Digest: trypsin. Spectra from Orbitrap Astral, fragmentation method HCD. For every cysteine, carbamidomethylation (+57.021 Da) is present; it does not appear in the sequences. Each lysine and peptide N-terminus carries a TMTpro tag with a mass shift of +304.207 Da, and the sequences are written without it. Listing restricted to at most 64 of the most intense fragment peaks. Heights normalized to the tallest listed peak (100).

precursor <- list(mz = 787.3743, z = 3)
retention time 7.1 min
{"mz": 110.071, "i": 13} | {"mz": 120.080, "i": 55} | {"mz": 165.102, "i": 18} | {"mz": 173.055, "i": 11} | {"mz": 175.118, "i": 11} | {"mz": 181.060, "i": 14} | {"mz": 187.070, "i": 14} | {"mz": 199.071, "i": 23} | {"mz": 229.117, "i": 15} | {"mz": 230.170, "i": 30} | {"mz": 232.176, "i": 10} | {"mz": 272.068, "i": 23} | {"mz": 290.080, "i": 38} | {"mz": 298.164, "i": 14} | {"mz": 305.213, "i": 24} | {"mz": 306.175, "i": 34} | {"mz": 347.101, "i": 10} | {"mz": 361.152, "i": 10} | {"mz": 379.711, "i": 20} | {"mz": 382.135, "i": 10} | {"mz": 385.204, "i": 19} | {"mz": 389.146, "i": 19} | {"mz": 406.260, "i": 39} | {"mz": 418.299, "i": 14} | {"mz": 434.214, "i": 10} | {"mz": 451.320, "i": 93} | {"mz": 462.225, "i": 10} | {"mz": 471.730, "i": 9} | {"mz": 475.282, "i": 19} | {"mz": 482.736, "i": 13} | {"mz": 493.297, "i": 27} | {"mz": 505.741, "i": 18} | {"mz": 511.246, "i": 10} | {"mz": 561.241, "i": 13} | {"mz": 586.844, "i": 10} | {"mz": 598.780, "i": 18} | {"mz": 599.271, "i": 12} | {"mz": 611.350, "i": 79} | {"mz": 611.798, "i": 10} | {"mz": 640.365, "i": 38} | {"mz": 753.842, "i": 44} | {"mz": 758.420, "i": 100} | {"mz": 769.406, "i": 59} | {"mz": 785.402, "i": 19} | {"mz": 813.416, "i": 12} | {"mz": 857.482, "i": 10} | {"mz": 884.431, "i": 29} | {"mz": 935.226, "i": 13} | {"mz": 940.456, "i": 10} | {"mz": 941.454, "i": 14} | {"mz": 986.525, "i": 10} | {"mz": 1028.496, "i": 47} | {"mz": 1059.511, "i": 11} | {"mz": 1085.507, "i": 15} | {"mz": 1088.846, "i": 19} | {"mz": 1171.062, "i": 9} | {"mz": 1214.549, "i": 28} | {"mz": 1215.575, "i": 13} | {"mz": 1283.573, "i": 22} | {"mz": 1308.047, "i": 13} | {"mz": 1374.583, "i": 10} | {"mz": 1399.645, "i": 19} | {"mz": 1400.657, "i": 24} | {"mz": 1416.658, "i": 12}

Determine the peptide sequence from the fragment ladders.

The precursor ion (m/z 787.3743, charge 3+) has a neutral mass of 2359.101 Da.

y series, read from the C-terminus, beginning at water plus a proton (19.018):
y1 451.320: +432.302 = K(+304.21)
y2 611.350: +160.030 = C(+57.02)
y3 758.420: +147.070 = F
y4 857.482: +99.062 = V
y5 986.525: +129.043 = E
From the final y ion to the whole peptide (MH+): 1373.58 = residues not identified by this step

Stepping through the b ions from the N-terminus, beginning from a proton (1.007):
b1 406.260: +405.253 = T with the terminal +304.21
b2 493.297: +87.037 = S
b3 640.365: +147.068 = F
b4 769.406: +129.041 = E
b5 884.431: +115.025 = D
b6 941.454: +57.023 = G
b7 1028.496: +87.042 = S
b8 1085.507: +57.011 = G
b9 1214.549: +129.042 = E
b10 1374.583: +160.034 = C(+57.02)

The peptide that matches is TSFEDGSGECEVFCK, with a calculated mass of 2359.096 Da.

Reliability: 99%
Annotation:
imm(F)	120.08
internal-DG	173.06
internal-GE	187.07
internal-EV	229.12
internal-EC-H2O	272.07
internal-EC	290.08
cleaved tag	305.21
y2^2	306.18
internal-GEC	347.10
y3^2	379.71
internal-CEV	389.15
b1	406.26
y1	451.32
b2-H2O	475.28
b2	493.30
y2	611.35
b3	640.37
y3	758.42
b4	769.41
y4	857.48
b5	884.43
b6	941.45
y5	986.53
b7	1028.50
b8	1085.51
b9	1214.55
b10	1374.58